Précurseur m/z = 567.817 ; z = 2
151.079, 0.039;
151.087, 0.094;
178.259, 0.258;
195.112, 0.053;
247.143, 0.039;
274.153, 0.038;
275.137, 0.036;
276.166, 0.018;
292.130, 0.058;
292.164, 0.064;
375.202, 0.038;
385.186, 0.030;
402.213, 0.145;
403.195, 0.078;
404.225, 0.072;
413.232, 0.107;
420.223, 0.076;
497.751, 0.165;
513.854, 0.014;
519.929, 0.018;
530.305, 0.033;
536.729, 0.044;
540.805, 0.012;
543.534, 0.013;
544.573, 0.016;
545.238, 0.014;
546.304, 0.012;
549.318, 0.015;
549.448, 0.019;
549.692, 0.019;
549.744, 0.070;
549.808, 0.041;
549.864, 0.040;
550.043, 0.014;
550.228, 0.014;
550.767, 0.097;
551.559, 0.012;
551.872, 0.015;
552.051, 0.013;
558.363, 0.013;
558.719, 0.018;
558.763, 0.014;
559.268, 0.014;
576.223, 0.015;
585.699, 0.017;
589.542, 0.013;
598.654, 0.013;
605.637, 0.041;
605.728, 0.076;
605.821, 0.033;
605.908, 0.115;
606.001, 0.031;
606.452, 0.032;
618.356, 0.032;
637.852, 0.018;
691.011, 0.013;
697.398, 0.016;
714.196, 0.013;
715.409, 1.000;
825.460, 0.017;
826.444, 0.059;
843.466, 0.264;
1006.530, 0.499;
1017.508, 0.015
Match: KYQPTIQTR
Confidence: very strong, 99%
Modifications: none
Monoisotopic mass: 1133.6193 Da
Source protein: PAN2-PAN3 deadenylation complex catalytic subunit PAN2 (PAN2, Q504Q3)
Residues: 724-732
Neutral mass: 1133.619 Da
Order not fixed by the main ion series: T5-I6, T8-R9
Ion assignments: 276.166 y_2 +TR; 404.225 y_3 +Q; 618.356 y_5 +TI; 715.409 y_6 +P; 843.466 y_7 +Q; 1006.530 y_8 +Y; 292.164 b_2 +KY; 420.223 b_3 +Q; 697.398 y_6-H2O; 825.460 y_7-H2O; 826.444 y_7-NH3; 413.232 y_7-H2O++; 274.153 b_2-H2O; 275.137 b_2-NH3; 402.213 b_3-H2O; 403.195 b_3-NH3; 292.130 int YQ

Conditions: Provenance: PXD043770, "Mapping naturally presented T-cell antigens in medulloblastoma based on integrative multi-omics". Species: Homo sapiens. No enzymatic digestion preceded the measurement of these peptides. Instrument: Orbitrap Fusion Lumos, CID.